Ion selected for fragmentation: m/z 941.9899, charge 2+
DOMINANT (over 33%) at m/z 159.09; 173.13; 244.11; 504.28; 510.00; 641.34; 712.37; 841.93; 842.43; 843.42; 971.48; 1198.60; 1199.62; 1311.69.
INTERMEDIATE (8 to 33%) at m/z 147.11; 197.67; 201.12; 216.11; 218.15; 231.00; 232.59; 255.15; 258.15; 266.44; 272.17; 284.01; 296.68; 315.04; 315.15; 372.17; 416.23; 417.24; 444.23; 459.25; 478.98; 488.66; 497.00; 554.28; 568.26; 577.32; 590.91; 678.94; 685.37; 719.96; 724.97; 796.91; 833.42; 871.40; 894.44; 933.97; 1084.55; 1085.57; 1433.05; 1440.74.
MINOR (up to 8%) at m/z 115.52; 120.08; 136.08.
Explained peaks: 147.11 is y(1), 218.15 is y(2), 417.24 is y(4), 504.28 is y(5), 641.34 is y(6), 712.37 is y(7), 843.42 is y(8), 971.48 is y(9), 1084.55 is y(10), 1198.60 is y(11), 1311.69 is y(12), 841.93 is y(15)++, 201.12 is b(2), 258.15 is b(3), 444.23 is b(4), 685.37 is b(6), 833.42 is b(15)++, 554.28 is b(5)-H2O, 173.13 is a(2), 416.23 is a(4), 216.11 is GW-CO internal, 244.11 is GW internal, 315.15 is WQ internal, 372.17 is GWQ internal, 159.09 is Imm-W, 842.43 is y(15)++ M+1, 1199.62 is y(11) M+1
Potential peptides:
1. TVGWQLNLQMAHSAQAK: 0.99
PTMs: none | Chemical formula: C82H131N25O24S | Precursor mass error: +7.1 ppm | Matched intensity: 67% | Cleavages seen: 14 of 16 | From protein: COMM domain-containing protein 10 (COMMD10, Q9Y6G5) | Organism: Homo sapiens | Precursor neutral mass: 1881.965 Da | Stretches of unproven order: T1-V2, A14-Q15

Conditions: Sample origin: Homo sapiens. Which fragmentation method? HCD.